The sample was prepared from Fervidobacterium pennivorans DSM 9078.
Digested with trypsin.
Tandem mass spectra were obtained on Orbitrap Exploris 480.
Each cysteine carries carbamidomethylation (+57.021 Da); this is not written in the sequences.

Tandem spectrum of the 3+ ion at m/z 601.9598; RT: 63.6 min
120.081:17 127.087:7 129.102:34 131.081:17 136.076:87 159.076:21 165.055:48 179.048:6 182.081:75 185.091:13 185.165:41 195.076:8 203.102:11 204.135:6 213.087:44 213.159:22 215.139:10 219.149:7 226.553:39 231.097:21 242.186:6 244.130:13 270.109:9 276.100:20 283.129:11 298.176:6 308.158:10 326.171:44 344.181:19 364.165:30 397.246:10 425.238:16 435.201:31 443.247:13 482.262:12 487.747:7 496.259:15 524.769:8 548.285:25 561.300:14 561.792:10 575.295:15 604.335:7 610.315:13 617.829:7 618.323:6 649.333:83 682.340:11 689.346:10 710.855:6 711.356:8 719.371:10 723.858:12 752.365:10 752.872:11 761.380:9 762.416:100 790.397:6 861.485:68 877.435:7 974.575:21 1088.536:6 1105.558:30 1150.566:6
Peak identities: 182.081 = y1 +Y; 283.129 = y2 +T; 159.076 = b2 +TG; 575.295 = b11²⁺; 689.346 = b13²⁺ +ID; 761.380 = b15²⁺ +SG; 723.858 = b14-H2O²⁺; 752.365 = b15-H2O²⁺; 131.081 = a2; 270.109 = int(GPD); 120.081 = Imm-F; 136.076 = Imm-Y; 752.872 = b15-H2O²⁺ iso1
Peptide candidates: {"TGPDGIARFPHIDSGTY": "80%"}